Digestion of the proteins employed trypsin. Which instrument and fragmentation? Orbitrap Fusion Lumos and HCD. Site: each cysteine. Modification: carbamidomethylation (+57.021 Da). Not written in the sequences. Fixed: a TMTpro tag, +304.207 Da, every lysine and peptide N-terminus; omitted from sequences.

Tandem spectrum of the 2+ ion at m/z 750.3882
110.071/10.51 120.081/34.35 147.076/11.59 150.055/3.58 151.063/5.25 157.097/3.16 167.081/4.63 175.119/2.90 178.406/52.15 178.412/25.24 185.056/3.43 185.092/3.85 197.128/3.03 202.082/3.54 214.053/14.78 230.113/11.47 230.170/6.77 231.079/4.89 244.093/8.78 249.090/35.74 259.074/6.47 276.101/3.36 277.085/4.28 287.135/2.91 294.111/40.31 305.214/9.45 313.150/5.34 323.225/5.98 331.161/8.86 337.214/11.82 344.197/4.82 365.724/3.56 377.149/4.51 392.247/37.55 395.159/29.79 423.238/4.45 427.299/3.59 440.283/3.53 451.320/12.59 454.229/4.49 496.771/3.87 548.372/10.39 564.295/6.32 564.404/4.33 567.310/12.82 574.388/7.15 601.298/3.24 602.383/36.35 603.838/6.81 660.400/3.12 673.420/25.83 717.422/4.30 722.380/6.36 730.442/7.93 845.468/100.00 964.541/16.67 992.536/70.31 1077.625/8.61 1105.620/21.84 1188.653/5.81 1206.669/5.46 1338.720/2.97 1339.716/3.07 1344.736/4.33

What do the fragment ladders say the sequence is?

The precursor's neutral mass is 1498.762 Da, given m/z 750.3882 and charge 2+.

The y ions, taken from the C-terminus, build up from water plus a proton (19.018):
y1 147.076: +128.058 = Q
y2 294.111: +147.035 = M(+15.99)
y3 395.159: +101.048 = T
Last y ion to MH+: 1104.61 = an open gap

b ladder from the N-terminus, baseline proton = 1.007:
b1 392.247: +391.240 = S with the terminal +304.21
b3 602.383: +210.136 = perhaps L/I + P (order unknown)
b4 673.420: +71.037 = A
b5 730.442: +57.022 = G
b6 845.468: +115.026 = D
b7 992.536: +147.068 = F
b8 1105.620: +113.084 = L/I
b9 1206.669: +101.049 = T
From the last b ion to the whole peptide (MH+ - H2O): 275.09 = perhaps M(+15.99) + Q (order unknown)

So far the sequence reads S[210.136 Da]AGDFLTM[+15.9949]Q, with masses in place of the unread parts. L = Leu or Ile.

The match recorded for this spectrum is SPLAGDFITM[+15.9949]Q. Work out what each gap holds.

PL accounts for the 210.136 gap (calc. 210.137).
Total: 1498.766 Da calculated, 1498.762 Da from the precursor.

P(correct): 99%
Ion assignments: 120.08 [imm F]; 147.08 [y1]; 230.11 [y2-CH4SO]; 231.08 [int(TM[+15.9949]-H2O)]; 244.09 [int(AGD)]; 249.09 [int(TM[+15.9949])]; 276.10 [y2-H2O]; 277.09 [y2-NH3]; 294.11 [y2]; 305.21 [tag ion]; 331.16 [y3-CH4SO]; 377.15 [y3-H2O]; 392.25 [b1]; 395.16 [y3]; 454.23 [int(PLAGD)]; 574.39 [a3]; 601.30 [int(PLAGDF)]; 602.38 [b3]; 673.42 [b4]; 730.44 [b5]; 845.47 [b6]; 964.54 [a7]; 992.54 [b7]; 1077.63 [a8]; 1105.62 [b8]; 1188.65 [b9-H2O]; 1206.67 [b9]